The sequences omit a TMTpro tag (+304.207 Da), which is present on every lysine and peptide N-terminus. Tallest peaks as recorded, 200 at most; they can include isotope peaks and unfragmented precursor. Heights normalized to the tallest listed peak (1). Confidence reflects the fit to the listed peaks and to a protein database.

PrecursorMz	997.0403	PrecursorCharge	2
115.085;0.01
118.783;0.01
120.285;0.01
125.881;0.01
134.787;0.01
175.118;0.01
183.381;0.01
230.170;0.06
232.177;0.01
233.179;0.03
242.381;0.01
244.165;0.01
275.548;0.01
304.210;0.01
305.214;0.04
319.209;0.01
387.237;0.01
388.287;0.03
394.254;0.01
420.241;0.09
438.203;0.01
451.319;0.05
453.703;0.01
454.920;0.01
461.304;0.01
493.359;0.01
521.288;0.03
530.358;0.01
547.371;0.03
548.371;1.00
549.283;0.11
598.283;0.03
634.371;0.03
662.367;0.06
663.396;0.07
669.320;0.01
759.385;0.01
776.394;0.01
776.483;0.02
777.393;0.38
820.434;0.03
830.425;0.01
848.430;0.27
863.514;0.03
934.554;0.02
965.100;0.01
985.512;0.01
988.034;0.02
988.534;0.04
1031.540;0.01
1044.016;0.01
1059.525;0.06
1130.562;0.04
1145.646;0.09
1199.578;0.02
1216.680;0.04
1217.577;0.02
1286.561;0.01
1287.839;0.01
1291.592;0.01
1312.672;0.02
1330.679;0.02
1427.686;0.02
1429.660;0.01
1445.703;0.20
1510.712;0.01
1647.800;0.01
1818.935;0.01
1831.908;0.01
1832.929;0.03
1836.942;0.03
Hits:
#1 DEIDAPNASLDPK (confidence 0.99)
Calculated mass: 1992.0661 Da; Explained intensity: 84%; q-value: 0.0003; Source protein: Titin (Ttn, A2ASS6); Species: Mus musculus; Observed mass: 1992.066 Da; Order not shown by the fragments: P6-N7
Fragment ions:
mz,ion
305.21,cleaved tag
420.24,b1
451.32,y1
521.29,a2
530.36,y2-H2O
548.37,y2
549.28,b2
598.28,int(PNASLD)
634.37,a3
662.37,b3
663.40,y3
759.39,b4-H2O
776.48,y4
777.39,b4
820.43,a5
830.43,b5-H2O
848.43,b5
863.51,y5
934.55,y6
988.03,parent-H2O(2+)
988.53,parent-NH3(2+)
1059.53,b7
1130.56,b8
1145.65,y8
1199.58,b9-H2O
1216.68,y9
1312.67,b10-H2O
1330.68,b10
1427.69,b11-H2O
1445.70,b11

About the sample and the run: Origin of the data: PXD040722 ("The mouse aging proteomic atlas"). Organism: Mus musculus. Experimental condition: strain: C57BL/6J; genotype: wild type; mixed in run: ages 6, 15, 24 and 30 months. Protease for the digest: trypsin. Note that the instrument was Orbitrap Fusion Lumos.